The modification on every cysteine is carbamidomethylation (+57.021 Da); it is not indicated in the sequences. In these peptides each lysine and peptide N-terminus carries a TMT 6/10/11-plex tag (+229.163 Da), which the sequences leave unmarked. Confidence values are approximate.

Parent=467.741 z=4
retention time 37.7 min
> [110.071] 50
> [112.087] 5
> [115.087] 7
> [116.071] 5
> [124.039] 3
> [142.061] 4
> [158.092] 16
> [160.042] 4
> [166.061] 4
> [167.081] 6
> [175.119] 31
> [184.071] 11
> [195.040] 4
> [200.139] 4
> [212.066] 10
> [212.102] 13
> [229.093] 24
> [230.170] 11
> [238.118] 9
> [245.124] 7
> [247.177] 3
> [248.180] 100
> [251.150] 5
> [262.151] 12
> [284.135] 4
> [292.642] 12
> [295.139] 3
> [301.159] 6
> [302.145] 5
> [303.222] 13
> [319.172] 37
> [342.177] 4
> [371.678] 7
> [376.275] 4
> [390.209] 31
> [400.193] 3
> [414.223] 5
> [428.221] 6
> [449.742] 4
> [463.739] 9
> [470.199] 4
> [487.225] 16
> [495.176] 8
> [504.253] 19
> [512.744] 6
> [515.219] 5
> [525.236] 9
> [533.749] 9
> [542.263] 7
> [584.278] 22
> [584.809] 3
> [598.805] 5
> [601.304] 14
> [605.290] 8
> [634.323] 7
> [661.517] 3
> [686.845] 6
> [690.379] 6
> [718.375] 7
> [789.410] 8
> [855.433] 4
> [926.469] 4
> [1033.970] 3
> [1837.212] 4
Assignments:
- y1 +R, 175.119
- y2 +S, 262.151
- y3 +G, 319.172
- y4 +A, 390.209
- y5 +N, 504.253
- y6 +P, 601.304
- y6++, 301.159
- b7++, 542.263
- b8++ +I, 598.805
- b9++ +A, 634.323
- y1-NH3, 158.092
- y2-NH3, 245.124
- y3-NH3, 302.145
- y5-NH3, 487.225
- y6-NH3, 584.278
- y6-NH3++, 292.642
- b7-NH3++, 533.749
- internal PN, 212.102
- internal IH, 251.150
- Imm-H, 110.071
- Imm-R-NH3, 112.087
- tag ion, 230.170
Leading candidate: NNIHCNTIAPNAGSR [firm, 99%]
Modifications: only the fixed ones
Matched intensity: 49%
Backbone bonds with an ion: 8 of 14
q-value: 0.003

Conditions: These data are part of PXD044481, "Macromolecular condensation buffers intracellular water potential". Taxonomy: Mus musculus. Experimental condition: material: primary lung fibroblasts; tmt channels: control, hypoosmotic, hyperosmotic, low temperature, high temperature (duplicates) mixed in one run. Proteins were digested with trypsin. Acquisition: HCD on Q Exactive.